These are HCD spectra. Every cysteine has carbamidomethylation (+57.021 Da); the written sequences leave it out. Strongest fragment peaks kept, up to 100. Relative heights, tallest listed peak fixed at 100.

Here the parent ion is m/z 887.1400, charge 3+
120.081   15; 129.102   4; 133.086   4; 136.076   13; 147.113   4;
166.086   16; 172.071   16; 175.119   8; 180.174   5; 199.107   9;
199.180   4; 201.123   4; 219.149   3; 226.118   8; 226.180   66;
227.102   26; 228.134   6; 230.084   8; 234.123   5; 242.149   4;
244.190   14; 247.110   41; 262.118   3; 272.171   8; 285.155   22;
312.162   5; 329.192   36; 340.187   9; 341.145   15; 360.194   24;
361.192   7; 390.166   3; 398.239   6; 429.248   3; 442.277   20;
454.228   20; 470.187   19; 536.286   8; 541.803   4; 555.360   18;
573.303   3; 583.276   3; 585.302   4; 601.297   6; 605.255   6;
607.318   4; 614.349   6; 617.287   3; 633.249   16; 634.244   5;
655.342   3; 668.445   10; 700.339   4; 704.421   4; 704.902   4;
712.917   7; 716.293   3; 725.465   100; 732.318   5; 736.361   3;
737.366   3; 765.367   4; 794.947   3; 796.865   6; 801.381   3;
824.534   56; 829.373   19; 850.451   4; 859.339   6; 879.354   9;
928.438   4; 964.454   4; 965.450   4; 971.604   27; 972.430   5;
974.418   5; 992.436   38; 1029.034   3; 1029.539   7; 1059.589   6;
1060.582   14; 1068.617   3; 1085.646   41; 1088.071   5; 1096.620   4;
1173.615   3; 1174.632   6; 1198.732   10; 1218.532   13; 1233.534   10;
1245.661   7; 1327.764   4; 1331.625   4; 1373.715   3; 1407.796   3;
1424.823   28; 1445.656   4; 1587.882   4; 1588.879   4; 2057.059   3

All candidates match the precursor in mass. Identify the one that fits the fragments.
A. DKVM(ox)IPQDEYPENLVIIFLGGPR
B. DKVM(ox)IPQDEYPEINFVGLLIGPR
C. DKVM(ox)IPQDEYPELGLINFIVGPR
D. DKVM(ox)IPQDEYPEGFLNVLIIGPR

Option: B; peptide: DKVM(ox)IPQDEYPEINFVGLLIGPR.

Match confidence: fairly confident
Peak identities:
120.081,immonium F
136.076,immonium Y
175.119,y1
226.118,b2-H2O
227.102,b2-NH3
228.134,internal-IN
234.123,internal-NF-CO
247.110,internal-VM(ox)
262.118,internal-NF
272.171,y2
329.192,y3
340.187,internal-PEI
341.145,internal-PQD
360.194,internal-VM(ox)I
390.166,internal-EYP
442.277,y4
454.228,internal-IPQD
470.187,internal-PQDE
555.360,y5
585.302,b5-H2O
601.297,internal-PEINF
633.249,internal-PQDEY
668.445,y6
712.917,y13²⁺
725.465,y7
824.534,y8
850.451,y15-NH3²⁺
971.604,y9
1029.034,y18²⁺
1029.539,y18²⁺ iso1
1068.617,y10-NH3
1085.646,y10
1198.732,y11
1218.532,b10-NH3
1327.764,y12
1407.796,y13-NH3
1424.823,y13
1587.882,y14
1588.879,y14 iso1
2057.059,y18